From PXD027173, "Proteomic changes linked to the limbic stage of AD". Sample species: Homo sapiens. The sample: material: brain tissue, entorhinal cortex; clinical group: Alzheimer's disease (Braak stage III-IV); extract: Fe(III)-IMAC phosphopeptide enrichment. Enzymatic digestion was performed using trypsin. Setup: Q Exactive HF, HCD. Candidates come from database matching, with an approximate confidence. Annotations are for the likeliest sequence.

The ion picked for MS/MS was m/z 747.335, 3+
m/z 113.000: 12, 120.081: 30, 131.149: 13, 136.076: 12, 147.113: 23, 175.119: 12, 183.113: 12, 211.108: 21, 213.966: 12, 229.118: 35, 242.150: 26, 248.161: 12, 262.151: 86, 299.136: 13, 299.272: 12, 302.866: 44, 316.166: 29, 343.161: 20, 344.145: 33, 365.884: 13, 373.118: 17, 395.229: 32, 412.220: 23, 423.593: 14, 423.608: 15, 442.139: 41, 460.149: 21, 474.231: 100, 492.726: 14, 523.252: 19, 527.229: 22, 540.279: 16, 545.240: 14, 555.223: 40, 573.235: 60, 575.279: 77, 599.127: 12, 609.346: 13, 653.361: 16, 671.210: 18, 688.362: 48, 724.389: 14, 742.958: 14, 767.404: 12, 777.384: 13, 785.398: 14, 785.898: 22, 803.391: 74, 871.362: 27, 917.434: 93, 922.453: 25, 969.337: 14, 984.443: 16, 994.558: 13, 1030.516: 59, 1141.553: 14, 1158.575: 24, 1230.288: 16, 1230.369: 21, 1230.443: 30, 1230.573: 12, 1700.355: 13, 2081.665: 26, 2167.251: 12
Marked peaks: 175.12 (y(1)), 262.15 (y(2)), 474.23 (y(4)), 575.28 (y(5)), 688.36 (y(6)), 803.39 (y(7)), 917.43 (y(8)), 1030.52 (y(9)), 1158.58 (y(10)), 785.40 (y(14) 2+), 671.21 (b(5)), 969.34 (b(8)), 1141.55 (y(10)-NH3), 373.12 (b(3)-H2O), 460.15 (b(4)-H3PO4), 573.24 (b(5)-H3PO4), 871.36 (b(8)-H3PO4), 984.44 (b(9)-H3PO4), 229.12 (int DL), 242.15 (int LQ), 299.14 (int PSN), 343.16 (int LND), 412.22 (int LPSN), 540.28 (int PSNLQ), 653.36 (int PSNLQL), 785.90 (y(14) 2+ isotope)
Putative peptide: ENM(ox)S(ph)LPSNLQLNDLTPDSR
Confidence: 99%
PTMs: oxidation on M3 and phosphorylation on S4
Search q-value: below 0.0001
Protein match: Transmembrane protein 25 (TMEM25, Q86YD3)
Protein's organism: Homo sapiens
Observed mass: 2238.983 Da
Residues the ladder does not order: E1-L5, P6-N8, P16-D17